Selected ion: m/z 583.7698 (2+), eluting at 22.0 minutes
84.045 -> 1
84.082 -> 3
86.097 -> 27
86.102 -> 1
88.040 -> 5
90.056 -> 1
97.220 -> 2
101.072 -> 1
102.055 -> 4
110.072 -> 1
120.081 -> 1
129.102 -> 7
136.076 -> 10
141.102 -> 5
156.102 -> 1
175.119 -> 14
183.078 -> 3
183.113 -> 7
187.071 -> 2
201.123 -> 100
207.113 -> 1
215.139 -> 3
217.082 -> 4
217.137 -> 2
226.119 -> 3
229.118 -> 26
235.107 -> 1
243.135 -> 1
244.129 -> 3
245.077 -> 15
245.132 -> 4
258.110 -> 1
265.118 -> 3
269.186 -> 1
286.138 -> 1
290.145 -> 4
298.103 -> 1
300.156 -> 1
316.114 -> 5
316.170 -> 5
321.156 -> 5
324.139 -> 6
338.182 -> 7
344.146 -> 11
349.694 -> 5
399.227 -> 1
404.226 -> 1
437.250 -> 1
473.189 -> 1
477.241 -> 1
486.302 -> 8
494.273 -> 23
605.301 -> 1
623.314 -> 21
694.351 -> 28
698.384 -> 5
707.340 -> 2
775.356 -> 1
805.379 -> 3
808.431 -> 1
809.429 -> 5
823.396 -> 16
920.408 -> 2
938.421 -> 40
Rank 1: DLDEAEGVYR
Certainty: 0.99
Chemical formula: C49H75N13O20
Calculated monoisotopic mass: 1165.5251 Da
Error: -0.1 ppm
Bonds covered: 8 of 9
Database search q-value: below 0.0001
Protein: Membrane protein (MXAN_6520, Q1CY80)
Species: Myxococcus xanthus
Observed mass: 1165.525 Da
Order not shown by the fragments: D1-L2
Fragment ions:
  175.119 y1 +R
  338.182 y2 +Y
  437.250 y3 +V
  494.273 y4 +G
  623.314 y5 +E
  694.351 y6 +A
  823.396 y7 +E
  938.421 y8 +D
  229.118 b2 +DL
  344.146 b3 +D
  473.189 b4 +E
  321.156 y2-NH3
  477.241 y4-NH3
  605.301 y5-H2O
  805.379 y7-H2O
  920.408 y8-H2O
  88.040 a1
  201.123 a2
  187.071 int. EG
  217.082 int. DE-CO
  245.077 int. DE
  258.110 int. AEG
  286.138 int. EGV
  298.103 int. DEA-H2O
  316.114 int. DEA
  84.045 E-H2O immonium
  86.097 L/I immonium
  102.055 E immonium
  136.076 Y immonium

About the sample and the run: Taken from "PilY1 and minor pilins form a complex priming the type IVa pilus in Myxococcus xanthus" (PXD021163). Sample origin: Myxococcus xanthus DK 1622. The sample: strain: DK1622 derivative. Protease: trypsin. Measurements were performed with Q Exactive as the instrument.